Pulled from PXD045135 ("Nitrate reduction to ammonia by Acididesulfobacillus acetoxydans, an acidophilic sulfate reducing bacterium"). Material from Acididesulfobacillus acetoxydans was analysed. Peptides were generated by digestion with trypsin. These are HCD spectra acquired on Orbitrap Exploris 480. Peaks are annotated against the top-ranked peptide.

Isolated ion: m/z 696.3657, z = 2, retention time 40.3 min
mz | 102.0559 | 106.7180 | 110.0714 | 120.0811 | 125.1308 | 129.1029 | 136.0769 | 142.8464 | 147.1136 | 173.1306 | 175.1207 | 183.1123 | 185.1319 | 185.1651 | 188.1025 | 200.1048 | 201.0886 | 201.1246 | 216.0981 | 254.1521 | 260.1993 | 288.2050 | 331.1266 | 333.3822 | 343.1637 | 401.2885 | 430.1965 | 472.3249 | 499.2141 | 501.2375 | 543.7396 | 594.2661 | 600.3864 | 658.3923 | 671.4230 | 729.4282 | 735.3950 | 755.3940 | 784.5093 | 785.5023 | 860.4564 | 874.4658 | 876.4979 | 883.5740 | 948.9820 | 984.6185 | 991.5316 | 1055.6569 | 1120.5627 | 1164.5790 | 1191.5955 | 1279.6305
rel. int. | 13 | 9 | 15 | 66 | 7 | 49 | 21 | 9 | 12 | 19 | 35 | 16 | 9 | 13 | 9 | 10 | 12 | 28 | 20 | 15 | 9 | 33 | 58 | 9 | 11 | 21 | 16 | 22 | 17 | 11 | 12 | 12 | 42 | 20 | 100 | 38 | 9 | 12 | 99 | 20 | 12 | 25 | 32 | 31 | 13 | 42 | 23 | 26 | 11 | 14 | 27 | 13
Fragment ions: 175.1207 (y1 +R); 288.2050 (y2 +L); 401.2885 (y3 +L); 658.3923 (y5 +EQ); 729.4282 (y6 +A); 876.4979 (y7 +F); 991.5316 (y8 +D); 1120.5627 (y9 +E); 1191.5955 (y10 +A); 201.1246 (b2 +LS); 183.1123 (b2-H2O); 254.1521 (b3-H2O); 173.1306 (a2); 102.0559 (immonium E); 120.0811 (immonium F)
Best match: LSAEDFAEQLLR (99%)
Modifications: none
Monoisotopic mass: 1390.7092 Da
Mass error: +5.5 ppm
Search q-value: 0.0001
Protein: Aminotransferase (DEACI_1965, A0A8S0VXT4)
Protein positions: 329-340
Protein's organism: Acididesulfobacillus acetoxydans
Probable second peptide in the scan: TNDVAGDGTTTATVLAQAIIR, charge 3, m/z 696.71; its peaks: 216.0981 (b2); 331.1266 (b3); 430.1965 (b4); 472.3249 (y4); 600.3864 (y5); 671.4230 (y6); 784.5093 (y7); 883.5740 (y8); 984.6185 (y9); 1055.6569 (y10)